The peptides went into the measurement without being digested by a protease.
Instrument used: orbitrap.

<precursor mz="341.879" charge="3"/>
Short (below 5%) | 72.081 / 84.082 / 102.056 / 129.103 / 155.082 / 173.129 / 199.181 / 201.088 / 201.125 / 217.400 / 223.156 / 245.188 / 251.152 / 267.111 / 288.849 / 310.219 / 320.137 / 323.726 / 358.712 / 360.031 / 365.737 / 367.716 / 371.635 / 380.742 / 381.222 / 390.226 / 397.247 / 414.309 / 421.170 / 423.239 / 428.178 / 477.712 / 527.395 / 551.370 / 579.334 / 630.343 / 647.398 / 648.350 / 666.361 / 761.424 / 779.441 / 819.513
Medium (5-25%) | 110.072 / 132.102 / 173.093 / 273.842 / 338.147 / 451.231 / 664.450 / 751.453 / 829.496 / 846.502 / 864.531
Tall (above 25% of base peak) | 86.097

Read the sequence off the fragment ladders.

The 3+ precursor ion, m/z 341.879, has neutral mass 1022.615 Da.

From a start of one proton (1.007), the b ions read from the N-terminal end:
b2 201.088: +200.081 = maybe A + E, or C + P; order not shown
b3 338.147: +137.059 = H
b4 451.231: +113.084 = L/I
b5 579.334: +128.103 = K
b6 666.361: +87.027 = S
b7 779.441: +113.080 = L/I
Spacing between the final b ion and MH+ minus water: 226.17 = tentatively L/I + L/I

Sequence with mass gaps: <200.081>HLKSL<226.17>. Read L as L or I.

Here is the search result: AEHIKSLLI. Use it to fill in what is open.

200.081: AE, 200.080 by calculation
226.17: LI, 226.168 by calculation
Calculated mass 1022.612 Da; observed 1022.615 Da.

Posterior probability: 0.99
Peak assignments: y1 = 132.102 | y2 = 245.188 | b2 = 201.088 | b3 = 338.147 | b4 = 451.231 | b5 = 579.334 | b6 = 666.361 | b7 = 779.441 | b7++ = 390.226 | b3-H2O = 320.137 | b6-H2O = 648.350 | b7-H2O = 761.424 | b7-H2O++ = 381.222 | a2 = 173.093 | a4 = 423.239 | a7 = 751.453 | int. SL-CO = 173.129 | int. SL = 201.125 | int. HI-CO = 223.156 | int. HI = 251.152 | int. EH = 267.111 | K-NH3 immonium = 84.082 | L/I immonium = 86.097 | E immonium = 102.056 | H immonium = 110.072